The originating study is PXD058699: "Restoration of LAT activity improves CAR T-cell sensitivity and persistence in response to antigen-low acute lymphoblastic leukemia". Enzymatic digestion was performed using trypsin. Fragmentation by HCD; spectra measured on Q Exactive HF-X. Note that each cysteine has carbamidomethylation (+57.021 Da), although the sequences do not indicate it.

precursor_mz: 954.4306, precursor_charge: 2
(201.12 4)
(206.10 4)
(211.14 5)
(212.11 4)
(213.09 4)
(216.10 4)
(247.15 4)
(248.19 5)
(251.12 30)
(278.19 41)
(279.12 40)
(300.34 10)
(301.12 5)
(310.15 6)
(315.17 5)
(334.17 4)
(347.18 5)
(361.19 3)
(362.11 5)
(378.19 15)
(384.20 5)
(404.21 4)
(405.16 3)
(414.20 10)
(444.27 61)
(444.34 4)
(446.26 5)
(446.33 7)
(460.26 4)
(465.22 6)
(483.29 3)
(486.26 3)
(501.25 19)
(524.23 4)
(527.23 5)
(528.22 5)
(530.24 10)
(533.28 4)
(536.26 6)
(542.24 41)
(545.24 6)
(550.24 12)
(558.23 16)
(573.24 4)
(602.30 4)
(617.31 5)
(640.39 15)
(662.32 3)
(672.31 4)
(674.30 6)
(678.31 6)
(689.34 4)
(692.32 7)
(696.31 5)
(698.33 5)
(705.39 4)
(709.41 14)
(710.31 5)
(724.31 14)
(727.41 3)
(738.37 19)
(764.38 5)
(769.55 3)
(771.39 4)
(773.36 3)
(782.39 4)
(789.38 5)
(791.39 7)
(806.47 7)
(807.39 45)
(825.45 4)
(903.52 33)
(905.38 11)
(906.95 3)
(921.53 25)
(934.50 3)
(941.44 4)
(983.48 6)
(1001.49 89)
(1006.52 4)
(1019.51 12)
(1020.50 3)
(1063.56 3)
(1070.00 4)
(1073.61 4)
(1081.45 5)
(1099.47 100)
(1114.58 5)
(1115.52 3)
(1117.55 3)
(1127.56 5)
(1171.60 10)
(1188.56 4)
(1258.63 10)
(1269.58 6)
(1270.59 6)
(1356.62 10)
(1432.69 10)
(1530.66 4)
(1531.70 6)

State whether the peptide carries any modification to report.
Yes. Reportable: phosphorylation on S11, phosphorylation on S15 and a heavy SILAC label on R17.

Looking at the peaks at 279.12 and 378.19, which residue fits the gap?
Delta = 99.07; match: valine (V) (residue mass 99.07).

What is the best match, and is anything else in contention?
1. MFVSSSGLPPS(+79.97)PVPS(+79.97)PR(+6.02), 99%

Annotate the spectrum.
  278.19 y2
  542.24 y4
  738.37 y6
  1099.47 y9
  550.24 y9^2
  1269.58 y11
  1356.62 y12
  1530.66 y14
  279.12 b2
  378.19 b3
  465.22 b4
  696.31 b7
  444.27 y4-98
  524.23 y4-18
  640.39 y6-98
  807.39 y7-98
  1001.49 y9-98
  1081.45 y9-18
  501.25 y9-98^2
  1114.58 y10-98
  1171.60 y11-98
  1258.63 y12-98
  1432.69 y14-98
  791.39 b8-18
  251.12 a2
  211.14 int(LP)
  247.15 int(FV)
  334.17 int(FVS)
  362.11 int(PPS(+79.97))
  1270.59 y11 M+1

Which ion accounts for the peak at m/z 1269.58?
m/z: 1269.58 | Ion: y11 | Description: the last 11 residues (GLPPSPVPSPR), charge 1+